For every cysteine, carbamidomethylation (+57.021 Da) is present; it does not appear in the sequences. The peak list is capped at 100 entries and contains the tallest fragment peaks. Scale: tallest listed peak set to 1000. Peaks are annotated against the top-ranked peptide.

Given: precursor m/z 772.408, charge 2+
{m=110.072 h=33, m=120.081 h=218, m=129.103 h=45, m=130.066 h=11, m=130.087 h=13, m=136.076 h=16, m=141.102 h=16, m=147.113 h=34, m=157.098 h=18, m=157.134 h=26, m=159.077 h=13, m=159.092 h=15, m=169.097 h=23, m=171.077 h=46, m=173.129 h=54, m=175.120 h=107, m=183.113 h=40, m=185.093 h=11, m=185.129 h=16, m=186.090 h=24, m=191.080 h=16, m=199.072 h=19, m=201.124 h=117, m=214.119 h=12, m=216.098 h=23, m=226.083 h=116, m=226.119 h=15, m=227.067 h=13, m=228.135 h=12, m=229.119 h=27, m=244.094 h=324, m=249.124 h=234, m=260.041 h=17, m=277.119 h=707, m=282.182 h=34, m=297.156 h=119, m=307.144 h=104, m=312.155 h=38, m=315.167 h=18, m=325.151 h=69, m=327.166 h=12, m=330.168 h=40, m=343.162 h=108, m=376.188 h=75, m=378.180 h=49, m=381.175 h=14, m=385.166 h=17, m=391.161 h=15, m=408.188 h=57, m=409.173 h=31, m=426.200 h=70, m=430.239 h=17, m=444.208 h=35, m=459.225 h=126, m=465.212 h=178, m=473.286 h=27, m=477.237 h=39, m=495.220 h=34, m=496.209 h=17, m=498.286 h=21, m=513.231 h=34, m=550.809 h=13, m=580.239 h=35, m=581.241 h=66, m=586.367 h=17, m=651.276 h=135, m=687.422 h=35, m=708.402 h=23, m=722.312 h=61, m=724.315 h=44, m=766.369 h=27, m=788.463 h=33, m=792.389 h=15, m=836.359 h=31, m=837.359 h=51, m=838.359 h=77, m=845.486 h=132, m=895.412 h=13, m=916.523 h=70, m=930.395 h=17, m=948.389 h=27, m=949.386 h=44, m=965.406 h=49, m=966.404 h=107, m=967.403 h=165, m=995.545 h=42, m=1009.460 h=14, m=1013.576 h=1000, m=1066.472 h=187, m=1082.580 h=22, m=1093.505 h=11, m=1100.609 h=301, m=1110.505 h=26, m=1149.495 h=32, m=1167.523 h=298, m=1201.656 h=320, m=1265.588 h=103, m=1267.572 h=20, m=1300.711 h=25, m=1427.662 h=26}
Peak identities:
175.120,y1
473.286,y4
586.367,y5
687.422,y6
788.463,y7
845.486,y8
916.523,y9
1013.576,y10
1100.609,y11
550.809,y11 2+
1201.656,y12
244.094,b2
343.162,b3
444.208,b4
498.286,y10-H2O 2+
226.083,b2-H2O
227.067,b2-NH3
325.151,b3-H2O
426.200,b4-H2O
513.231,b5-H2O
216.098,a2
315.167,a3
226.119,internal-PAG
327.166,internal-PAGT
Peptide matches:
1. ENVTSPAGTTINAIR	99%
Mods: none; Molecular formula: C64H110N20O24; Calculated mass: 1542.8002 Da; Intensity explained: 39%; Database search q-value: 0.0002; From protein: Pyrroline-5-carboxylate reductase (proC1, A0ABY3Z0K5); Species: Streptomyces rimosus; Order not shown by the fragments: E1-N2, N12-I14

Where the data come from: Species sampled: Streptomyces rimosus subsp. rimosus. The sample: material: cells. Protease: trypsin. The peptides were measured on Q Exactive HF. The peak lists were processed by MaxQuant, which moves fragments of known charge to their 1+ m/z.